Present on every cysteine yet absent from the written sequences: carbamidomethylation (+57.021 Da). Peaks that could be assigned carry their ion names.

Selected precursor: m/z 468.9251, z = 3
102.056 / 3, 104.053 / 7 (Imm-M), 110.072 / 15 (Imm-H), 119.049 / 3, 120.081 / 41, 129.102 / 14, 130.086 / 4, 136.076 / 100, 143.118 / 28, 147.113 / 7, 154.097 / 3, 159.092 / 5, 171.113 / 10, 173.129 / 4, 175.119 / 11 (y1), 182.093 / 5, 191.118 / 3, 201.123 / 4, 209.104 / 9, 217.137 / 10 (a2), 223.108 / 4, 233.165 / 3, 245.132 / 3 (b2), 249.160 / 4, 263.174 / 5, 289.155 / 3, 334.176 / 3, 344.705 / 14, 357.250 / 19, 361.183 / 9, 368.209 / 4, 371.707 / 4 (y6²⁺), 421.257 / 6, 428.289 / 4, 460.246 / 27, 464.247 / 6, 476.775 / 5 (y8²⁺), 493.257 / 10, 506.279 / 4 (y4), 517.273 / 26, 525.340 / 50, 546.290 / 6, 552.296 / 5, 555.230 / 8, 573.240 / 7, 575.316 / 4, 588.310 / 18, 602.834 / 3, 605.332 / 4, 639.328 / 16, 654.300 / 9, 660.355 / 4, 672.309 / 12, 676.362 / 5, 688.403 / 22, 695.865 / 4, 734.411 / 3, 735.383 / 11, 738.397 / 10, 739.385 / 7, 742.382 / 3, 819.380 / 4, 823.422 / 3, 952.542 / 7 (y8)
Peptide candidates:
1. MLAHPLHVISMR - 90%
Chemical formula: C62H105N19O14S2
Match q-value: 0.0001
Source protein: Mitochondrial carrier homolog 1 (Mtch1, Q791T5)
Protein positions: 210-221
Species: Mus musculus
Observed mass: 1403.753 Da
Order taken from the database: M1-L2, A3-H4, P5-L6, H7-V8, I9-M11
Another precursor seems to contribute: QAVSMFVR, charge 2, m/z 469.25; its peaks: 421.257 (y3) | 552.296 (y4) | 639.328 (y5) | 738.397 (y6)

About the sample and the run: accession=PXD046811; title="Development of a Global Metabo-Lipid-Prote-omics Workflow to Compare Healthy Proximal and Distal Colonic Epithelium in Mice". The sample derives from Mus musculus. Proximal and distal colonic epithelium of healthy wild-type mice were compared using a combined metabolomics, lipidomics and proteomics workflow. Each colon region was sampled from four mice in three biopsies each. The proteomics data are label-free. Recorded for this sample: genotype: wild type; health: healthy. The enzyme used for digestion was trypsin. Fragmentation: HCD; instrument: Q Exactive HF-X.